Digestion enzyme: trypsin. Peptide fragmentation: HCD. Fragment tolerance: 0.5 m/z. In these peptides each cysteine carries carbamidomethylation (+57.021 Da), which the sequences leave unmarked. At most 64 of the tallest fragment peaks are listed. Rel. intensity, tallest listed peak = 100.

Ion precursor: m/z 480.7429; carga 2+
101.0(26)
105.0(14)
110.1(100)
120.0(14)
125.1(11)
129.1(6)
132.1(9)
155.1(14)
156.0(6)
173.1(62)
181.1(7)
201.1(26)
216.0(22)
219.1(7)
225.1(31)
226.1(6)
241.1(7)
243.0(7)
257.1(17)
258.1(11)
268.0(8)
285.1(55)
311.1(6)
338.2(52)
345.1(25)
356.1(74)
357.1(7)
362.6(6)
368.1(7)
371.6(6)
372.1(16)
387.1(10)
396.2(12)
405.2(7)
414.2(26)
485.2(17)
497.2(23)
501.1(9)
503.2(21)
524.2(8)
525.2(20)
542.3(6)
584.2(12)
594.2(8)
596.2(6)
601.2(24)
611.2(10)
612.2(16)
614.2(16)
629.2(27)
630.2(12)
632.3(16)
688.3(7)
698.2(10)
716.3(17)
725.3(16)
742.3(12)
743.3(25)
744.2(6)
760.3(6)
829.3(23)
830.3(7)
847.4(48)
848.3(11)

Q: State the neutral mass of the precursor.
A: 959.471 Da [(m/z − 1.00728) × 2].

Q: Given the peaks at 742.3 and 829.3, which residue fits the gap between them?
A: Delta = 87.0; match: serine (S) (residue mass 87.0).

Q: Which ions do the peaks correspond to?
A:
mz,ion
110.1,imm(H)
356.1,y(3)
173.1,a(2)
338.2,y(3)-H2O
847.4,y(7)
201.1,b(2)
743.3,y(6)-NH3
829.3,b(7)
503.2,y(4)
485.2,y(4)-H2O
614.2,y(5)-H2O
632.3,y(5)
725.3,b(6)-NH3
120.0,imm(F)
742.3,b(6)
848.3,y(7) isotope
132.1,y(1)
219.1,y(2)
357.1,y(3) isotope
760.3,y(6)
311.1,b(3)-H2O
744.2,y(6)-NH3 isotope

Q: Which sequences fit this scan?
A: {"LSQEFHSL": "99%"}

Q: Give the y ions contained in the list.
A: y1, y2, y3, y4, y5, y6 and y7.